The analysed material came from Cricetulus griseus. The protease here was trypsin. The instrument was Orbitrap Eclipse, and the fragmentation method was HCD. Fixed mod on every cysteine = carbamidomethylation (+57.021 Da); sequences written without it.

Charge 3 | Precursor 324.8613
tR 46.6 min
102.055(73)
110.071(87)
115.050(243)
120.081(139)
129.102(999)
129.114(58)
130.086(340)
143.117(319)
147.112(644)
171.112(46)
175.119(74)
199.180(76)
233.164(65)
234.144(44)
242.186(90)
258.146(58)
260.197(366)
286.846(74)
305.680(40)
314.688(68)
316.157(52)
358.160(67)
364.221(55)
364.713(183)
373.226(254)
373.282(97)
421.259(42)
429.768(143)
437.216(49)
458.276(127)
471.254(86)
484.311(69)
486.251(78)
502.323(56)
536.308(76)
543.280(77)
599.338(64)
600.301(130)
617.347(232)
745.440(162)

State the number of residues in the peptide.
9 residues in total.

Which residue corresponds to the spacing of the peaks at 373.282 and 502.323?
Subtraction gives 129.041, which matches the residue mass of glutamate (E) (129.043).

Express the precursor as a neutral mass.
(m/z − 1.00728) × 3 = 971.562 Da.

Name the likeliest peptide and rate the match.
{"GGLKDELLK": "confident"}

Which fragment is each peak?
147.112 is y1; 260.197 is y2; 373.282 is y3; 502.323 is y4; 617.347 is y5; 745.440 is y6; 373.226 is y6++; 429.768 is y7++; 286.846 is y7+++; 458.276 is y8++; 115.050 is b2; 471.254 is b5; 600.301 is b6; 129.102 is y1-H2O; 130.086 is y1-NH3; 242.186 is y2-H2O; 484.311 is y4-H2O; 599.338 is y5-H2O; 364.221 is y6-H2O++; 364.713 is y6-NH3++; 421.259 is y7-NH3++; 143.117 is internal GL-CO; 171.112 is internal GL; 358.160 is internal DEL; 486.251 is internal LKDE; 102.055 is immonium E